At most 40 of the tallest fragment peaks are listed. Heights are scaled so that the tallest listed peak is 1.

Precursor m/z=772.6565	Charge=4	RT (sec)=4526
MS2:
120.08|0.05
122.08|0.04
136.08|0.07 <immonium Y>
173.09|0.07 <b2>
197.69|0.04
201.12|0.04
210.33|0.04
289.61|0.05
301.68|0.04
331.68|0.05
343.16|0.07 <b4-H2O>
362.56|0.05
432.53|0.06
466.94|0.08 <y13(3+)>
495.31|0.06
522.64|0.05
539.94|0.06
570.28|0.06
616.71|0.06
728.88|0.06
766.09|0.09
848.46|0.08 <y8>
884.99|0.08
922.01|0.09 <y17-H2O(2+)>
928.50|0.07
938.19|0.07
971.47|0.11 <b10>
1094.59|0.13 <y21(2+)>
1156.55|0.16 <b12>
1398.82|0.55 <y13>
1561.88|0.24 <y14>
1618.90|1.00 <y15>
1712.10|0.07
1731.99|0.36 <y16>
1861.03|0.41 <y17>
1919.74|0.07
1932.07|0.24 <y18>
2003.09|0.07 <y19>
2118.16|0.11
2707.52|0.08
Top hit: TATSPEEALANAAEIGYPVVVRPSYVLGGR, good
Mods: none
Chemical formula: C137H219N37O44
Monoisotopic mass: 3086.6037 Da
Matched intensity: 72%
Backbone bonds with an ion: 11 of 29

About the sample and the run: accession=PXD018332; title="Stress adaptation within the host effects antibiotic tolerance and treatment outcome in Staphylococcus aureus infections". The biological source of the sample is Staphylococcus aureus. Sample details: extract: insoluble protein fraction, trypsin digest. The protease used was trypsin. MS used: Q Exactive.